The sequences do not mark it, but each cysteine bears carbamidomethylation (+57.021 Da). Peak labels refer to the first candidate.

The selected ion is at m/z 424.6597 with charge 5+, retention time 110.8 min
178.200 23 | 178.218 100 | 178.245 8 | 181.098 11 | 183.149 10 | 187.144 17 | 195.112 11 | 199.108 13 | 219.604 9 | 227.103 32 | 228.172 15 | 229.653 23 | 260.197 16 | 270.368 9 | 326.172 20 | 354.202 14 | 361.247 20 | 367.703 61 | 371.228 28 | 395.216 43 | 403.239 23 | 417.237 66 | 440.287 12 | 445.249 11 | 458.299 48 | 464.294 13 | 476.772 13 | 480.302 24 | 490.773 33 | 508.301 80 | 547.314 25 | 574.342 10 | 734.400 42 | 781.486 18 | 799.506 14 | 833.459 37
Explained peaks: 260.20 is y2; 361.25 is y3; 458.30 is y4; 229.65 is y4++; 799.51 is y7; 464.29 is y8++; 395.22 is b3; 508.30 is b4; 734.40 is b6; 367.70 is b6++; 833.46 is b7; 417.24 is b7++; 490.77 is b8++; 547.31 is b9++; 440.29 is y4-H2O; 781.49 is y7-H2O; 181.10 is PT-H2O internal; 199.11 is PT internal; 227.10 is PE internal; 228.17 is VK internal; 326.17 is PEV internal
Rank 1: RTHLPEVFLVKVLEPTLK [0.99]
Modifications: none
Formula: C100H167N25O25
Precursor error: +2.6 ppm
Matched intensity: 67%
Source protein: Vitamin D-binding protein (GC, F6WR51)
Order taken from the database: R1-H3, P5-E6, V12-E14, L17-K18

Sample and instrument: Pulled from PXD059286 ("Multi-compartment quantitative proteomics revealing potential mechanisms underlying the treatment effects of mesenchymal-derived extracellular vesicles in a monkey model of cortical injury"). This one is from Macaca mulatta. Conditions of this sample: material: depleted plasma; health: cortical injury of primary motor cortex; time: 14 days after injury (before second infusion). The protease used was trypsin. Instrument and fragmentation method: Orbitrap Fusion Lumos, HCD.